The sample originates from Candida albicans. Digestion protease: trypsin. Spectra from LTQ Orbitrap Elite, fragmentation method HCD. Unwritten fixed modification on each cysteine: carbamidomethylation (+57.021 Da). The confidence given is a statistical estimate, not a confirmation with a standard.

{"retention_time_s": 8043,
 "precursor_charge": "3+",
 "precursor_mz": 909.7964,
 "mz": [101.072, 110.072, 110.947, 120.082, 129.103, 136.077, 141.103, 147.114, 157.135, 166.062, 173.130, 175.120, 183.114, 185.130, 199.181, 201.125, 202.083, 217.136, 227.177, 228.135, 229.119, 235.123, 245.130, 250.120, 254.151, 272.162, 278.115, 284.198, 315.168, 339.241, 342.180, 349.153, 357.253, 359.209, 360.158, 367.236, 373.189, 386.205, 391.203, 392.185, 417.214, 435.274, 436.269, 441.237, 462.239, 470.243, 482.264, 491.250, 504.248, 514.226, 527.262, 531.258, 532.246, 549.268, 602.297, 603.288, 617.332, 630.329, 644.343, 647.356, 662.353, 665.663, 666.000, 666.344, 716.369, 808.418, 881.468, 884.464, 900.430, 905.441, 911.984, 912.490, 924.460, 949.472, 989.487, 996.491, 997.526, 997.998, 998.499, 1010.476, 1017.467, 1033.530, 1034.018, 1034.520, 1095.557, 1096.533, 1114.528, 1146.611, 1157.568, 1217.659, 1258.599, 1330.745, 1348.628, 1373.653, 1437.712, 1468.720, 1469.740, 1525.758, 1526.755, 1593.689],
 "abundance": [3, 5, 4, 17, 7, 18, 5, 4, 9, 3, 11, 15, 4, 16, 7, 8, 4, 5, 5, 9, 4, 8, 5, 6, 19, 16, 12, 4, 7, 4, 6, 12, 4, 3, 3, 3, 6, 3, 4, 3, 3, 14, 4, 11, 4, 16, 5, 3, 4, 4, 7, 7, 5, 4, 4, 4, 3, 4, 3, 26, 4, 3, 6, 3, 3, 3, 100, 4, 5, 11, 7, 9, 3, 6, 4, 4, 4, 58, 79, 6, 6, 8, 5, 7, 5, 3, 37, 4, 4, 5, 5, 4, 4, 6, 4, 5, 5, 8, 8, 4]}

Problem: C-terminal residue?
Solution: R, arginine.

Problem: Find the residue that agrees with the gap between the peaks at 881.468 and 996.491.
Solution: The peaks are 115.023 apart, matching aspartate (D) with residue mass 115.027.

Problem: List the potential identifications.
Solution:
1. IASINYAPPFQGPFEVDPHPDFIR 0.99

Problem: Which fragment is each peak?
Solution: {"immonium Q": 101.072, "immonium H": 110.072, "immonium F": 120.082, "immonium Y": 136.077, "a2": 157.135, "int(SI-CO)": 173.130, "y1": 175.120, "int(SI-H2O)": 183.114, "b2": 185.130, "int(SI)": 201.125, "int(PF-CO)": 217.136, "int(IN)": 228.135, "int(EV)": 229.119, "int(PF)": 245.130, "int(NY-CO)": 250.120, "b3-H2O": 254.151, "b3": 272.162, "int(NY)": 278.115, "int(SIN)": 315.168, "int(PPF)": 342.180, "int(NYA)": 349.153, "int(PDF)": 360.158, "b4-H2O": 367.236, "int(PFQ)": 373.189, "int(ASIN)": 386.205, "int(INY)": 391.203, "y3": 435.274, "y7++": 441.237, "int(INYA)": 462.239, "int(PPFQ)": 470.243, "b5-NH3": 482.264, "int(PPFQG)": 527.262, "y5-NH3": 630.329, "b6-H2O": 644.343, "y5": 647.356, "b6": 662.353, "b7-NH3": 716.369, "y7": 881.468, "y16++": 949.472, "y17-NH3++": 989.487, "y8": 996.491, "y17++": 997.998, "y17++ 13C": 998.499, "y9": 1095.557, "y12": 1468.720, "y13": 1525.758, "y13 13C": 1526.755}

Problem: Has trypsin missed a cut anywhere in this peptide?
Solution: No missed sites.

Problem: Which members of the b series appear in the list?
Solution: b2, b3 and b6.

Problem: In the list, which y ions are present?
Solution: y1, y3, y5, y7, y8, y9, y12, y13, y16 and y17.

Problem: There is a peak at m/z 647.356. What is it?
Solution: m/z 647.356 corresponds to y5, i.e. the last 5 residues (PDFIR), charge 1+.